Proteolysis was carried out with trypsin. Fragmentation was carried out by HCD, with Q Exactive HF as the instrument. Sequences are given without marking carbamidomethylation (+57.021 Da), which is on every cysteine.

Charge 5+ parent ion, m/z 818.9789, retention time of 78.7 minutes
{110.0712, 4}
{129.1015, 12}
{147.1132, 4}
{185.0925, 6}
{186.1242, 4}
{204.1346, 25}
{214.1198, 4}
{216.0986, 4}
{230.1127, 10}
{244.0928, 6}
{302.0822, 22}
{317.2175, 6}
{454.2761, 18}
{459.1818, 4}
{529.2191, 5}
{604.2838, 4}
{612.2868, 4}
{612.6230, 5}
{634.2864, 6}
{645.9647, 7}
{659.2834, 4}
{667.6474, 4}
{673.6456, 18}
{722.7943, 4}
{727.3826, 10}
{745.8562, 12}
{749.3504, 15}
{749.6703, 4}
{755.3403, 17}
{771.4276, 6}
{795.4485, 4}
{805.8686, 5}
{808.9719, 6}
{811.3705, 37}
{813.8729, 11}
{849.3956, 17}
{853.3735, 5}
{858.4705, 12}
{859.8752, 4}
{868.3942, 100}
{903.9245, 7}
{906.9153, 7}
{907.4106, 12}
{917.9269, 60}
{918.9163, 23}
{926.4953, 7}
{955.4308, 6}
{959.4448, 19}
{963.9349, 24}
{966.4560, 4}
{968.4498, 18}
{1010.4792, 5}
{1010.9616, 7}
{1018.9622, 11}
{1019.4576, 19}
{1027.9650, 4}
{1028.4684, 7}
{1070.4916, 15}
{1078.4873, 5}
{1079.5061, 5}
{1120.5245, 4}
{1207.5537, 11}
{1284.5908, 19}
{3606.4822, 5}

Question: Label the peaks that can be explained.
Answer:
b14 2+: 868.3942
b15 2+: 917.9269
b13 2+: 811.3705
y2: 204.1346
y17 2+: 963.9349
y18-NH3 2+: 1019.4576
b16-H2O 2+: 959.4448
y11: 1284.5908
b16 2+: 968.4498
y4: 454.2761
y15 2+: 849.3956
b9: 1070.4916
y13 2+: 749.3504
y16 2+ M+1: 907.4106
b12 2+: 745.8562
b17 2+: 1018.9622
b10: 1207.5537
y14 2+: 813.8729
internal TQ: 230.1127
b16 3+: 645.9647
y18 2+ M+1: 1028.4684
y8: 926.4953
y16 2+: 906.9153
y11-NH3 2+: 634.2864
y17-NH3 2+: 955.4308
y3: 317.2175
internal EN: 244.0928
y19 2+: 1078.4873
b17-NH3 2+: 1010.4792
internal PWMN: 529.2191
b15 3+ M+1: 612.6230
y18 2+: 1027.9650
internal EN-CO: 216.0986
internal TQND: 459.1818
b10 2+: 604.2838
internal NV: 214.1198
y7: 795.4485
y2-H2O: 186.1242
b14-NH3 2+: 859.8752
H immonium: 110.0712
b15 3+: 612.2868

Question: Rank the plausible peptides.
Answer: RPTAQQCLDHPWMNVTTQNDAENVDDQMNNLHIKG (firm)

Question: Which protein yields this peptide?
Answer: non-specific serine/threonine protein kinase (At4g35500, F4JN22), residues 405 to 439 (shared; other genes: 2).

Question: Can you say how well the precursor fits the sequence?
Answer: The m/z calculates to 818.9769, so the error is +2.5 ppm.

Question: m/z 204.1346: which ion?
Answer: The ion observed at m/z 204.1346 is y2. It represents the last 2 residues (KG), charge 1+.